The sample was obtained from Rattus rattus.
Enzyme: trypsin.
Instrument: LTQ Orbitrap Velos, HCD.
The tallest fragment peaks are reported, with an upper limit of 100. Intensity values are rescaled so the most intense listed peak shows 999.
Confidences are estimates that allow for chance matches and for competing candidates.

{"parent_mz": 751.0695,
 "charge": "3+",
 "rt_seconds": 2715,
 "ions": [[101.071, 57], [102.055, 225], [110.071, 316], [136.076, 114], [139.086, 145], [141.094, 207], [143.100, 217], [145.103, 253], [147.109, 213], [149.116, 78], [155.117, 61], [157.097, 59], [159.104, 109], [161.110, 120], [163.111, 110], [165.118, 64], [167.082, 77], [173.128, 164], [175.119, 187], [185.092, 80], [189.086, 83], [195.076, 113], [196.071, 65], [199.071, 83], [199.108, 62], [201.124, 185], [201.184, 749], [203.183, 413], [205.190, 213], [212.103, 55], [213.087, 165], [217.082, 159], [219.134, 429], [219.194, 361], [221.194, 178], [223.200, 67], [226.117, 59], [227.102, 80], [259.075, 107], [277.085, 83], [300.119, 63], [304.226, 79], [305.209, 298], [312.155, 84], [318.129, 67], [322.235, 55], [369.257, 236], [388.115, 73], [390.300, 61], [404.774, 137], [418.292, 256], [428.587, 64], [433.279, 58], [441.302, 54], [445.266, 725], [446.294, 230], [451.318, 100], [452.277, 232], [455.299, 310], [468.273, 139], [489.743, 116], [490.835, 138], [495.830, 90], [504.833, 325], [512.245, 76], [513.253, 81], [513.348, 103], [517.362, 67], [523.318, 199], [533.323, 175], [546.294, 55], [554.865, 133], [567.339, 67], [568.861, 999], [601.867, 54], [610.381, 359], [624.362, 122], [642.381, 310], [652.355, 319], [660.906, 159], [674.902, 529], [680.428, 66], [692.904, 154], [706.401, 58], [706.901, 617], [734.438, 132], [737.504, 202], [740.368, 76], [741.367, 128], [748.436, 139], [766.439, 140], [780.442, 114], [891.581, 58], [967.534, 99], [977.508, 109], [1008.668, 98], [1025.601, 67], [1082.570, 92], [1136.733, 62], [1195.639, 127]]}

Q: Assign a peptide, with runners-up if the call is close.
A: [iTRAQ8plex]-K[iTRAQ8plex]ATVQM[Oxidation]EFLGSSETV
Confidence: 0.99

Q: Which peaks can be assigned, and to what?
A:
* 219.134 = y2
* 737.504 = b1
* 369.257 = b1^2
* 404.774 = b2^2
* 455.299 = b3^2
* 1008.668 = b4
* 504.833 = b4^2
* 1136.733 = b5
* 568.861 = b5^2
* 642.381 = b6^2
* 706.901 = b7^2
* 780.442 = b8^2
* 201.124 = y2-H2O
* 891.581 = b3-H2O
* 446.294 = b3-H2O^2
* 495.830 = b4-H2O^2
* 300.119 = int. SET-H2O
* 318.129 = int. SET
* 101.071 = immonium Q
* 102.055 = immonium E
* 305.209 = intact tag